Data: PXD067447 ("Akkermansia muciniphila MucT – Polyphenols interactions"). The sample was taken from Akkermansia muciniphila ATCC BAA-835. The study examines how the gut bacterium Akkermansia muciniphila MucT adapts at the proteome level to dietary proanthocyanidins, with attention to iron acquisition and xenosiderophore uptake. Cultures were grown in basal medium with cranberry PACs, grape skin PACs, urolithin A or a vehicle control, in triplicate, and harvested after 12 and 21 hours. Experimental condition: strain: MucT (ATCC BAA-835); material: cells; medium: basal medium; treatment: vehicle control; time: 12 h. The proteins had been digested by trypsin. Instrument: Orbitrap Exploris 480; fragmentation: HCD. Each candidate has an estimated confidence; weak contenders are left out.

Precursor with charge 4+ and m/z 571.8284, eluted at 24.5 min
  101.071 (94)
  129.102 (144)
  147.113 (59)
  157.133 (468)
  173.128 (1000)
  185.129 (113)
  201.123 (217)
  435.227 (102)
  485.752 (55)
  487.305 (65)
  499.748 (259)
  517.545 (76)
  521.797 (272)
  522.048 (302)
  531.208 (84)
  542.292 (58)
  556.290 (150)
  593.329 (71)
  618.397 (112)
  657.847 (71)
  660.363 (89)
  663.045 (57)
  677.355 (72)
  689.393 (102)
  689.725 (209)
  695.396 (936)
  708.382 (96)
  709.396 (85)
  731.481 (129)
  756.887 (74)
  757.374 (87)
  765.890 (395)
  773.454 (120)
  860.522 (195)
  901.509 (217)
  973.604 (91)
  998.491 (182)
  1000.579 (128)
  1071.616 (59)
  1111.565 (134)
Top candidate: TVPVRNLSSDELLELSKKQK
Match confidence: probable
Alternatives: none in contention
Modified residues: none; Elemental formula: C99H174N28O33; Theoretical neutral mass: 2283.2798 Da; Cleavages seen: 8 of 19; Protein match: Phosphoribosylformylglycinamidine synthase subunit PurL (purL, B2UP02); Neutral mass: 2283.284 Da
Peak assignments: 147.113: y1, 618.397: y5, 731.481: y6, 860.522: y7, 973.604: y8, 487.305: y8++, 709.396: y12++, 663.045: y17+++, 695.396: y18+++, 521.797: y18++++, 201.123: b2, 129.102: y1-H2O, 173.128: a2, 101.071: immonium Q, 522.048: y18++++ M+1
Probably co-isolated: AIDTENAVQLEDLKR/3 at m/z 572.31, with 185.129: b2, 660.363: y5, 773.454: y6, 901.509: y7, 1000.579: y8, 1071.616: y9